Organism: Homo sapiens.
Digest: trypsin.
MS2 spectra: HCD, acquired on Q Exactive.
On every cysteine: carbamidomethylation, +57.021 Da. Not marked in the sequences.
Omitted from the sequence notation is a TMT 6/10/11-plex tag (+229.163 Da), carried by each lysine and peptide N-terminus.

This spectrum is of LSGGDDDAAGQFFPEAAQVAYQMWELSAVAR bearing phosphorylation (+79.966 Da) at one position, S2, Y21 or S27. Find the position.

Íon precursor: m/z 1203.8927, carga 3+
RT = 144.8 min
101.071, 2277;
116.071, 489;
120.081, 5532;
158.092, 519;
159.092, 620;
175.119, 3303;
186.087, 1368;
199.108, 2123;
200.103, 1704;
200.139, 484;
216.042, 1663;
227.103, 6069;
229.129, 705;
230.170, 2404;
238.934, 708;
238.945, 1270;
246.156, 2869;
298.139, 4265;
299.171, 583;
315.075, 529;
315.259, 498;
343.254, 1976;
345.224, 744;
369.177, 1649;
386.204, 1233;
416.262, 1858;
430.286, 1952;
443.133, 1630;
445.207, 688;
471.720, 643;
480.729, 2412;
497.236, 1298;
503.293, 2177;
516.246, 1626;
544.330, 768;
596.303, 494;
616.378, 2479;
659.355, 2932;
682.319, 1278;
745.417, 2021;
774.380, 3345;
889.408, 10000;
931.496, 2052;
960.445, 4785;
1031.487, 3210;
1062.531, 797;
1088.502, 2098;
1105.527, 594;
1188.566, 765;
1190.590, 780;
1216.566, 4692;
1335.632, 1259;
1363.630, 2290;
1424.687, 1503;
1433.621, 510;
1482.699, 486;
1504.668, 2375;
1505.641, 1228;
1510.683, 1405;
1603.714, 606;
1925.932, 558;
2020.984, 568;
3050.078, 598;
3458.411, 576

The location is Y21: LSGGDDDAAGQFFPEAAQVAY[Phospho]QMWELSAVAR. y5 at 503.293, y6 at 616.378 and y8 at 931.496 will fit Y21 but will not fit S27. Checked against b7 at 889.408, b8 at 960.445 and b11 at 1216.566: Y21 fits, no fit for S2.

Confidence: 99%
Ion assignments:
175.12 y1
246.16 y2
345.22 y3
416.26 y4
503.29 y5
616.38 y6
745.42 y7
931.50 y8
1062.53 y9
1190.59 y10
1433.62 y11
1504.67 y12
1603.71 y13
343.25 b1
430.29 b2
544.33 b4
659.36 b5
774.38 b6
889.41 b7
960.45 b8
1031.49 b9
1088.50 b10
1216.57 b11
1363.63 b12
1510.68 b13
158.09 y1-NH3
229.13 y2-NH3
315.26 a1
1188.57 a11
1335.63 a12
1482.70 a13
186.09 internal GQ
199.11 internal PE-CO
200.10 internal AQ
227.10 internal PE
298.14 internal PEA
299.17 internal AQV
315.08 internal AY[Phospho]
369.18 internal PEAA
443.13 internal AY[Phospho]Q
445.21 internal FPEA
497.24 internal PEAAQ
516.25 internal WELS
596.30 internal PEAAQV
101.07 Q immonium
120.08 F immonium
159.09 W immonium
216.04 Y(ph) immonium
230.17 cleaved tag